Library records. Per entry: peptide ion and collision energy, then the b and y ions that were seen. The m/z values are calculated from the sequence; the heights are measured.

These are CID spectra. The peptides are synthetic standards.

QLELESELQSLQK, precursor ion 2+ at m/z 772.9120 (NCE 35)
1. moz 242.150, y 7, ion b(2)
2. moz 275.171, y 7, ion y(2)
3. moz 371.193, y 12, ion b(3)
4. moz 388.255, y 10, ion y(3)
5. moz 423.240, y 1, ion y(7)²⁺
6. moz 475.287, y 82, ion y(4)
7. moz 484.277, y 8, ion b(4)
8. moz 531.277, y 1, ion y(9)²⁺
9. moz 587.819, y 6, ion y(10)²⁺
10. moz 603.346, y 42, ion y(5)
11. moz 613.319, y 20, ion b(5)
12. moz 652.341, y 3, ion y(11)²⁺
13. moz 700.351, y 8, ion b(6)
14. moz 708.883, y 2, ion y(12)²⁺
15. moz 716.430, y 42, ion y(6)
16. moz 829.394, y 11, ion b(7)
17. moz 845.473, y 21, ion y(7)
18. moz 932.505, y 100, ion y(8)
19. moz 942.478, y 18, ion b(8)
20. moz 1061.547, y 55, ion y(9)
21. moz 1070.536, y 31, ion b(9)
22. moz 1157.568, y 9, ion b(10)
23. moz 1174.631, y 32, ion y(10)
24. moz 1270.652, y 6, ion b(11)
25. moz 1303.674, y 27, ion y(11)
26. moz 1398.711, y 12, ion b(12)
27. moz 1416.758, y 1, ion y(12)

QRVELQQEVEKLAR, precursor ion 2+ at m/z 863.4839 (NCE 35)
1. moz 246.156, y 3, ion y(2)
2. moz 285.167, y 11, ion b(2)
3. moz 359.240, y 8, ion y(3)
4. moz 384.235, y 4, ion b(3)
5. moz 487.335, y 100, ion y(4)
6. moz 506.265, y 3, ion b(8)²⁺
7. moz 513.278, y 38, ion b(4)
8. moz 555.799, y 4, ion b(9)²⁺
9. moz 607.349, y 5, ion y(10)²⁺
10. moz 616.378, y 26, ion y(5)
11. moz 620.320, y 5, ion b(10)²⁺
12. moz 626.362, y 13, ion b(5)
13. moz 671.870, y 7, ion y(11)²⁺
14. moz 684.367, y 2, ion b(11)²⁺
15. moz 715.446, y 75, ion y(6)
16. moz 721.404, y 7, ion y(12)²⁺
17. moz 740.910, y 10, ion b(12)²⁺
18. moz 754.421, y 17, ion b(6)
19. moz 799.455, y 49, ion y(13)²⁺
20. moz 844.489, y 13, ion y(7)
21. moz 882.479, y 10, ion b(7)
22. moz 972.547, y 24, ion y(8)
23. moz 1011.522, y 46, ion b(8)
24. moz 1100.606, y 26, ion y(9)
25. moz 1110.590, y 24, ion b(9)
26. moz 1213.690, y 69, ion y(10)
27. moz 1239.633, y 87, ion b(10)
28. moz 1342.733, y 17, ion y(11)
29. moz 1367.728, y 10, ion b(11)
30. moz 1441.801, y 49, ion y(12)
31. moz 1480.812, y 5, ion b(12)
32. moz 1551.849, y 32, ion b(13)

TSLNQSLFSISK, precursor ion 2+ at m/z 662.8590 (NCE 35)
1. moz 189.087, y 1, ion b(2)
2. moz 234.145, y 29, ion y(2)
3. moz 302.171, y 4, ion b(3)
4. moz 347.229, y 17, ion y(3)
5. moz 391.226, y 4, ion y(7)²⁺
6. moz 416.214, y 19, ion b(4)
7. moz 434.261, y 67, ion y(4)
8. moz 455.256, y 2, ion y(8)²⁺
9. moz 512.277, y 14, ion y(9)²⁺
10. moz 544.273, y 29, ion b(5)
11. moz 568.819, y 100, ion y(10)²⁺
12. moz 581.329, y 56, ion y(5)
13. moz 612.335, y 22, ion y(11)²⁺
14. moz 694.413, y 37, ion y(6)
15. moz 744.389, y 11, ion b(7)
16. moz 781.445, y 77, ion y(7)
17. moz 891.457, y 23, ion b(8)
18. moz 909.504, y 53, ion y(8)
19. moz 978.489, y 7, ion b(9)
20. moz 1023.547, y 97, ion y(9)
21. moz 1091.573, y 21, ion b(10)
22. moz 1136.631, y 26, ion y(10)
23. moz 1178.605, y 10, ion b(11)
24. moz 1223.663, y 2, ion y(11)

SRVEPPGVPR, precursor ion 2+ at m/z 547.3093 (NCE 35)
1. moz 175.119, y 2, ion y(1)
2. moz 244.140, y 7, ion b(2)
3. moz 263.161, y 1, ion y(5)²⁺
4. moz 272.172, y 5, ion y(2)
5. moz 285.156, y 1, ion b(5)²⁺
6. moz 311.687, y 5, ion y(6)²⁺
7. moz 333.682, y 1, ion b(6)²⁺
8. moz 343.209, y 3, ion b(3)
9. moz 362.193, y 1, ion b(7)²⁺
10. moz 371.240, y 1, ion y(3)
11. moz 376.208, y 1, ion y(7)²⁺
12. moz 411.727, y 1, ion b(8)²⁺
13. moz 425.743, y 1, ion y(8)²⁺
14. moz 428.262, y 4, ion y(4)
15. moz 460.253, y 1, ion b(9)²⁺
16. moz 472.251, y 64, ion b(4)
17. moz 503.793, y 2, ion y(9)²⁺
18. moz 525.314, y 8, ion y(5)
19. moz 569.304, y 1, ion b(5)
20. moz 622.367, y 100, ion y(6)
21. moz 666.357, y 1, ion b(6)
22. moz 723.378, y 4, ion b(7)
23. moz 751.410, y 8, ion y(7)
24. moz 822.447, y 24, ion b(8)
25. moz 850.478, y 18, ion y(8)
26. moz 919.500, y 3, ion b(9)

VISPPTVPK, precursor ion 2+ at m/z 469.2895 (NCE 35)
1. moz 147.113, y 1, ion y(1)
2. moz 213.160, y 32, ion b(2)
3. moz 244.166, y 3, ion y(2)
4. moz 271.171, y 1, ion y(5)²⁺
5. moz 300.192, y 9, ion b(3)
6. moz 319.697, y 1, ion y(6)²⁺
7. moz 343.234, y 1, ion y(3)
8. moz 363.213, y 16, ion y(7)²⁺
9. moz 397.245, y 1, ion b(4)
10. moz 419.755, y 2, ion y(8)²⁺
11. moz 444.282, y 1, ion y(4)
12. moz 494.297, y 1, ion b(5)
13. moz 541.334, y 1, ion y(5)
14. moz 595.345, y 1, ion b(6)
15. moz 638.387, y 12, ion y(6)
16. moz 694.413, y 3, ion b(7)
17. moz 725.419, y 100, ion y(7)
18. moz 791.466, y 1, ion b(8)
19. moz 838.503, y 1, ion y(8)

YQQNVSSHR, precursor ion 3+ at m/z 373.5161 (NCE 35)
1. moz 175.119, y 21, ion y(1)
2. moz 200.109, y 5, ion y(3)²⁺
3. moz 243.625, y 12, ion y(4)²⁺
4. moz 292.129, y 37, ion b(2)
5. moz 293.159, y 18, ion y(5)²⁺
6. moz 312.178, y 16, ion y(2)
7. moz 350.180, y 14, ion y(6)²⁺
8. moz 399.210, y 33, ion y(3)
9. moz 414.210, y 47, ion y(7)²⁺
10. moz 420.188, y 100, ion b(3)
11. moz 472.715, y 12, ion b(8)²⁺
12. moz 478.239, y 27, ion y(8)²⁺
13. moz 486.242, y 86, ion y(4)
14. moz 534.231, y 25, ion b(4)
15. moz 585.310, y 4, ion y(5)
16. moz 633.299, y 5, ion b(5)
17. moz 807.363, y 1, ion b(7)

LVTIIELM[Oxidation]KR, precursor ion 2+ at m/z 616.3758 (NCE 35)
1. moz 175.119, y 1, ion y(1)
2. moz 213.160, y 7, ion b(2)
3. moz 303.214, y 4, ion y(2)
4. moz 314.207, y 14, ion b(3)
5. moz 346.692, y 1, ion y(5)²⁺
6. moz 403.234, y 14, ion y(6)²⁺
7. moz 427.292, y 10, ion b(4)
8. moz 450.249, y 10, ion y(3)
9. moz 459.776, y 19, ion y(7)²⁺
10. moz 510.300, y 100, ion y(8)²⁺
11. moz 529.320, y 1, ion b(9)²⁺
12. moz 540.376, y 3, ion b(5)
13. moz 559.834, y 19, ion y(9)²⁺
14. moz 563.333, y 25, ion y(4)
15. moz 669.418, y 4, ion b(6)
16. moz 692.376, y 54, ion y(5)
17. moz 782.502, y 2, ion b(7)
18. moz 805.460, y 81, ion y(6)
19. moz 918.544, y 19, ion y(7)
20. moz 929.538, y 2, ion b(8)
21. moz 1019.592, y 36, ion y(8)
22. moz 1057.633, y 1, ion b(9)
23. moz 1118.660, y 1, ion y(9)

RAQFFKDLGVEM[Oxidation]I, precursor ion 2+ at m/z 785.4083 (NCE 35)
1. moz 228.146, y 1, ion b(2)
2. moz 279.137, y 14, ion y(2)
3. moz 356.204, y 10, ion b(3)
4. moz 408.180, y 12, ion y(3)
5. moz 447.235, y 3, ion b(7)²⁺
6. moz 503.272, y 27, ion b(4)
7. moz 507.248, y 3, ion y(4)
8. moz 532.288, y 3, ion b(9)²⁺
9. moz 534.276, y 1, ion y(9)²⁺
10. moz 564.270, y 15, ion y(5)
11. moz 581.822, y 11, ion b(10)²⁺
12. moz 607.810, y 1, ion y(10)²⁺
13. moz 646.343, y 59, ion b(11)²⁺
14. moz 650.341, y 59, ion b(5)
15. moz 677.354, y 40, ion y(6)
16. moz 707.358, y 5, ion y(12)²⁺
17. moz 719.861, y 45, ion b(12)²⁺
18. moz 778.436, y 36, ion b(6)
19. moz 792.381, y 1, ion y(7)
20. moz 893.463, y 100, ion b(7)
21. moz 920.476, y 18, ion y(8)
22. moz 1006.547, y 58, ion b(8)
23. moz 1063.568, y 22, ion b(9)
24. moz 1067.544, y 7, ion y(9)
25. moz 1162.637, y 100, ion b(10)
26. moz 1214.613, y 5, ion y(10)
27. moz 1291.679, y 38, ion b(11)
28. moz 1342.671, y 2, ion y(11)
29. moz 1413.708, y 3, ion y(12)